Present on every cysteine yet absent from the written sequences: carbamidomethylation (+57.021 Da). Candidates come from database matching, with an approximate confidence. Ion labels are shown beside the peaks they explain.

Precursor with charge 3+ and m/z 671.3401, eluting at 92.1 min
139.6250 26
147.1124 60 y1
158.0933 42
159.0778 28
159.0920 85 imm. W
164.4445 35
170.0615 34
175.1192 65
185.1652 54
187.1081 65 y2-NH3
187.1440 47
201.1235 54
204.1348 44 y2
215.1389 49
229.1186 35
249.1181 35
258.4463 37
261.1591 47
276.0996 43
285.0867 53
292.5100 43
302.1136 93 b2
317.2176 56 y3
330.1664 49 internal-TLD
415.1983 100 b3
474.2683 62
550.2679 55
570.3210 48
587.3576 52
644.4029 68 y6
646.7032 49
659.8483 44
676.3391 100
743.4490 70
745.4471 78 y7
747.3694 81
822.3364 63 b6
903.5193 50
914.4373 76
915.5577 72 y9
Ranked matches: {"WDIYEDFQGLTLDVIGK": "99%"}
Calculated monoisotopic mass: 2010.9939 Da | Precursor mass error: +2.3 ppm | Intensity explained: 37% | Backbone bonds with an ion: 9 of 16 | Precursor neutral mass: 2010.998 Da

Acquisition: The peptides result from digestion with trypsin. Precursors were fragmented using HCD.